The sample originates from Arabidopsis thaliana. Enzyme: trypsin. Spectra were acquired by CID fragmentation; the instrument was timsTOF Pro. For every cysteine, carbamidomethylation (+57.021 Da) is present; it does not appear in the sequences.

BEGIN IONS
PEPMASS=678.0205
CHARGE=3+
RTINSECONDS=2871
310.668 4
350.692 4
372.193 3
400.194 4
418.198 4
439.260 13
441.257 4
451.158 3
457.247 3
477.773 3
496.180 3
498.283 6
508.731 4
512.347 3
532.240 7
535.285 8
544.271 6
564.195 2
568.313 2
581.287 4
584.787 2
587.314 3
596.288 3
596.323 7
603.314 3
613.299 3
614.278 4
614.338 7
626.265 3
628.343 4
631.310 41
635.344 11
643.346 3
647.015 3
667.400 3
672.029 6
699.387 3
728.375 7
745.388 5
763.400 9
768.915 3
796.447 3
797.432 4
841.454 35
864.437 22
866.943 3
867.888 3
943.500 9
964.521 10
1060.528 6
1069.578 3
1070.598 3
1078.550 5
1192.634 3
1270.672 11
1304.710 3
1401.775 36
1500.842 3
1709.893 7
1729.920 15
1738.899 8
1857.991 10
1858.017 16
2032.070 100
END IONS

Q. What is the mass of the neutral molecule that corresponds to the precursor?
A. 2031.040 Da. Working: subtract the proton mass 1.00728 from the m/z, then multiply by 3.

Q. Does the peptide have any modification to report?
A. None.

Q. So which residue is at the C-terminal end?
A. K (lysine).

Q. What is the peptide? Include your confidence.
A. SSKDNVPLIDVTQHGFFK
How sure: 0.99
Competing matches: none

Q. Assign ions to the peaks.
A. {"400.194": "b4-H2O", "418.198": "b4", "439.260": "internal PLID", "441.257": "y3", "457.247": "internal KDNV", "477.773": "b9²⁺", "498.283": "y4", "532.240": "b5", "535.285": "b10²⁺", "587.314": "y10-H2O²⁺", "596.323": "y10²⁺", "603.314": "a6", "613.299": "b6-H2O", "614.278": "b6-NH3", "631.310": "b6", "635.344": "b12²⁺", "672.029": "precursor-H2O³⁺", "699.387": "b13²⁺", "728.375": "b7", "763.400": "y6", "841.454": "b8", "864.437": "y7", "943.500": "b17²⁺", "964.521": "y17-NH3²⁺", "1060.528": "y9-H2O", "1069.578": "b10", "1078.550": "y9", "1304.710": "y11", "1401.775": "y12", "1500.842": "y13", "1729.920": "y15", "1738.899": "b16", "1857.991": "y16", "2032.070": "precursor"}

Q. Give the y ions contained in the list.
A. y3, y4, y6, y7, y9, y10, y11, y12, y13, y15 and y16.